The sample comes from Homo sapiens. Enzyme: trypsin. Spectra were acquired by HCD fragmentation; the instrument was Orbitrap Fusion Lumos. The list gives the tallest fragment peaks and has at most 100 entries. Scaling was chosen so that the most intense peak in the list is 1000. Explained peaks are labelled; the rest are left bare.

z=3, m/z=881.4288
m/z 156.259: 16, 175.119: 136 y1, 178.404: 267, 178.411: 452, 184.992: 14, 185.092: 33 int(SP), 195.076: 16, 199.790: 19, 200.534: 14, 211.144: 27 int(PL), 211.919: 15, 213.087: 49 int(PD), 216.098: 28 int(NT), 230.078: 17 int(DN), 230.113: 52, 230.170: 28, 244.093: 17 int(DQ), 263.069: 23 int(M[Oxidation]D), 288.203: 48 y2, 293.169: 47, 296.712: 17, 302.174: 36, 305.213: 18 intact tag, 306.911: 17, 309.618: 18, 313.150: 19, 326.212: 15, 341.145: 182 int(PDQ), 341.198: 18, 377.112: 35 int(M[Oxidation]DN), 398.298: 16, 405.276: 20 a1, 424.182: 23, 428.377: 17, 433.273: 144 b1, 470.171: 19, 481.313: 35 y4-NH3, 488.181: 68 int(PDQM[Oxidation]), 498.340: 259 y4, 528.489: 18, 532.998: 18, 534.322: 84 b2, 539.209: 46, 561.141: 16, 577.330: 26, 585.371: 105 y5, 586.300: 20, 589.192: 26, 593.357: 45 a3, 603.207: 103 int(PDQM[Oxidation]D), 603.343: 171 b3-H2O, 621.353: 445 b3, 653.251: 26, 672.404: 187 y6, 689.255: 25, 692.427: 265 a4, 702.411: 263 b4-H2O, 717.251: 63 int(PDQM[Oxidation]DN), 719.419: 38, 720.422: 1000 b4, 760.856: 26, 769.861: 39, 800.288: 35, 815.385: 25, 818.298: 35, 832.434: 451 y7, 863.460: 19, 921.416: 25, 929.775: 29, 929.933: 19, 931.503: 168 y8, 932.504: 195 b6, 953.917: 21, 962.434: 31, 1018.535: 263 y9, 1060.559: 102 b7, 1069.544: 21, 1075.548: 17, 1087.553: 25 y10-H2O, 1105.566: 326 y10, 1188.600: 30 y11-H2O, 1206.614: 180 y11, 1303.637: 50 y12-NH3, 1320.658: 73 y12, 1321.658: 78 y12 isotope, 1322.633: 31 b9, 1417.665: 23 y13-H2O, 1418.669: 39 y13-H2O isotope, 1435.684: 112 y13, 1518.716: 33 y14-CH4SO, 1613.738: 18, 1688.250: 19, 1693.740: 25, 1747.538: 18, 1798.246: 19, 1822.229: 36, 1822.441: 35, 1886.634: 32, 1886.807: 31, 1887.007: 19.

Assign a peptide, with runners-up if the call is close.
  [TMTpro]-QTSVPDQM[Oxidation]DNTSSVC[Carbamidomethyl]SSPLIR | 99%

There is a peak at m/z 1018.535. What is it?
The identity of the m/z 1018.535 peak is y9: the last 9 residues (SVCSSPLIR), charge 1+.

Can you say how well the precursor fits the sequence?
Compared with the calculated m/z (881.4289), the error amounts to -0.1 ppm.

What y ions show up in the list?
y1, y2, y4, y5, y6, y7, y8, y9, y10, y11, y12 and y13.

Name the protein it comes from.
Sorting nexin-16 (SNX16, P57768), residues 54 to 74.